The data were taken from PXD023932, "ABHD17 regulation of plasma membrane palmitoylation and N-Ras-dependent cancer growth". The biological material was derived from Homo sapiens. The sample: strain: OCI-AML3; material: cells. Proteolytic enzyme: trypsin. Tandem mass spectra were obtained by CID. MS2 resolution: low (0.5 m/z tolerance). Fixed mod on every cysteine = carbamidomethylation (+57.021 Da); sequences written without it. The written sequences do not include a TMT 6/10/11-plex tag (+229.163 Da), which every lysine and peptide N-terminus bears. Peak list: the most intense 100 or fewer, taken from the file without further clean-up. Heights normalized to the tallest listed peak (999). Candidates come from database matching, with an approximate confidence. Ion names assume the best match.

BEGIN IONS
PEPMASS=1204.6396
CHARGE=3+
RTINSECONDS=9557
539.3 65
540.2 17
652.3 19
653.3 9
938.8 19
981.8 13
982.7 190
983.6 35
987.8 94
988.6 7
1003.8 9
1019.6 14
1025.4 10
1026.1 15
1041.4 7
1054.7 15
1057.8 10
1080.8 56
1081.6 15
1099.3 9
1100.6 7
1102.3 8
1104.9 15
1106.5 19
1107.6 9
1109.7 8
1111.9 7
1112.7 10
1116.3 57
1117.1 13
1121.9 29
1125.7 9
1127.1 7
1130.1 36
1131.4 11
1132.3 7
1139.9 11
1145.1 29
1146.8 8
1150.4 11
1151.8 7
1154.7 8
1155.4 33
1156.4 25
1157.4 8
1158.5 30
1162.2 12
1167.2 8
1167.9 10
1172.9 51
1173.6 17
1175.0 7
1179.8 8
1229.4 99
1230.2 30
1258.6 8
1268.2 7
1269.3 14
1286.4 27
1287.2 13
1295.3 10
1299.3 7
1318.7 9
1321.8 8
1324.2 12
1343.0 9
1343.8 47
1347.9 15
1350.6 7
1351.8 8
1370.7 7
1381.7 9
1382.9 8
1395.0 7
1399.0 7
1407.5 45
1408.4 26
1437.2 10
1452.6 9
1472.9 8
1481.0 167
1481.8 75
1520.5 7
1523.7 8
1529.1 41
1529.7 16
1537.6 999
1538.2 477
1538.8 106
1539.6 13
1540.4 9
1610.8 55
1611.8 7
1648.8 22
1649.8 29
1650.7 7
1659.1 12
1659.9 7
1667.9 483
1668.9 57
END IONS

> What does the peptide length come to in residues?
Length: 26 residues.

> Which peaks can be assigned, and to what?
| m/z | ion |
|---|---|
| 539.3 | y4 |
| 540.2 | y4 M+1 |
| 982.7 | b12 2+ |
| 1080.8 | b14 2+ |
| 1116.3 | b15 2+ |
| 1155.4 | y9 |
| 1156.4 | y9 M+1 |
| 1172.9 | b16 2+ |
| 1229.4 | b17 2+ |
| 1407.5 | b20 2+ |
| 1481.0 | b21 2+ |
| 1537.6 | b22 2+ |
| 1610.8 | y25 2+ |
| 1648.8 | y14 |
| 1667.9 | b24 2+ |

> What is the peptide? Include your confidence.
1) YPSYGLNYYQQKPVALINNQFLPYPY, very high